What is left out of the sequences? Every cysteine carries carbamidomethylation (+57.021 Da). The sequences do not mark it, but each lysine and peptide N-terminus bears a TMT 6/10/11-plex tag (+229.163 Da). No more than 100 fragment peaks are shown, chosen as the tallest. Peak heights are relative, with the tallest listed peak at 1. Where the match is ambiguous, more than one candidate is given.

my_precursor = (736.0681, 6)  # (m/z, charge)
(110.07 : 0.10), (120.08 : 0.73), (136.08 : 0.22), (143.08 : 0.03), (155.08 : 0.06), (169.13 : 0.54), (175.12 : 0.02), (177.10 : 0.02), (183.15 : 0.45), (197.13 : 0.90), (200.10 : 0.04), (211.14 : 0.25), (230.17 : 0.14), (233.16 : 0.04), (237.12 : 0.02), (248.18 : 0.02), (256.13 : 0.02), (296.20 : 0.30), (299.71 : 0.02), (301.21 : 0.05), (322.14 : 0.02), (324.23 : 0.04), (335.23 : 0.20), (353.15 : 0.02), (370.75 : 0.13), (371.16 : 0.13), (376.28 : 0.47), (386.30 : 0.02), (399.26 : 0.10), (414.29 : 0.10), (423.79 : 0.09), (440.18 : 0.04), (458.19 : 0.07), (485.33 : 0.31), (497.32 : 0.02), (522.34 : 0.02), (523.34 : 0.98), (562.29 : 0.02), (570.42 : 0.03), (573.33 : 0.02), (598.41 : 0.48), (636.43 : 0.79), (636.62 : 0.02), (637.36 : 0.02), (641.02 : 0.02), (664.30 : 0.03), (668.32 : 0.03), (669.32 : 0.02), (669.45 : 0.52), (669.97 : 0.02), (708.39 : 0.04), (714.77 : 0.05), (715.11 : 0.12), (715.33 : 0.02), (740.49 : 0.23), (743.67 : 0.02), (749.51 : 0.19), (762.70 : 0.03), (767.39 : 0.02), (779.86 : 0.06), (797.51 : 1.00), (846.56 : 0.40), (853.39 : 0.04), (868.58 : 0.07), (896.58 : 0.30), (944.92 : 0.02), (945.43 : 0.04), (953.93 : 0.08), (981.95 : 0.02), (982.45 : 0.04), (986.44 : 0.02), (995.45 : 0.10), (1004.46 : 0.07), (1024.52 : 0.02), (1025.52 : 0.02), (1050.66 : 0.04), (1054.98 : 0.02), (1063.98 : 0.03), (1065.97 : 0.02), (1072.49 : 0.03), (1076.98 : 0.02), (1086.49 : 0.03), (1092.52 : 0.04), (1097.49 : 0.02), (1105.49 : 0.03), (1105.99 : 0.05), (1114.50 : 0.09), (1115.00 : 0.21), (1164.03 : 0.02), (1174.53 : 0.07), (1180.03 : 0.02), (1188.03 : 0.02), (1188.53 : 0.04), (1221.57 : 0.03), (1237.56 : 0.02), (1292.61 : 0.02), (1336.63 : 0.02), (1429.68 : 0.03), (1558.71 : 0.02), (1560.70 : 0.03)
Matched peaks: 376.28 -> y1, 523.34 -> y2, 636.43 -> y3, 749.51 -> y4, 846.56 -> y5, 423.79 -> y5^2, 497.32 -> y6^2, 1050.66 -> y7, 301.21 -> b1, 414.29 -> b2, 485.33 -> b3, 598.41 -> b4, 669.45 -> b5, 740.49 -> b6, 797.51 -> b7, 896.58 -> b8, 386.30 -> a2, 570.42 -> a4, 868.58 -> a8, 143.08 -> internal AA, 155.08 -> internal PG, 169.13 -> internal VP-CO, 183.15 -> internal PI-CO, 197.13 -> internal VP, 200.10 -> internal AAG, 211.14 -> internal PI, 256.13 -> internal PGT, 296.20 -> internal VPV, 322.14 -> internal TYG, 324.23 -> internal PII, 371.16 -> internal PGTD, 458.19 -> internal PGTDS, 110.07 -> imm H, 120.08 -> imm F, 136.08 -> imm Y, 230.17 -> whole tag
Candidate: AIAIAAGVPVVPGTDSPISSLHEAHEFSNTYGFPIIFK (0.90)
Chemical formula: C200[13C]8H318N46[15N]2O57; Bonds covered: 15 of 37; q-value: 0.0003; Species: Mus musculus; Observed mass: 4410.365 Da

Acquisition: The analysed material came from Mus musculus. Sample conditions: strain: C57BL/6N; sex: male and female mixed in TMT set. The enzyme used for digestion was trypsin. Precursors were fragmented using HCD; instrument: Orbitrap Exploris 240.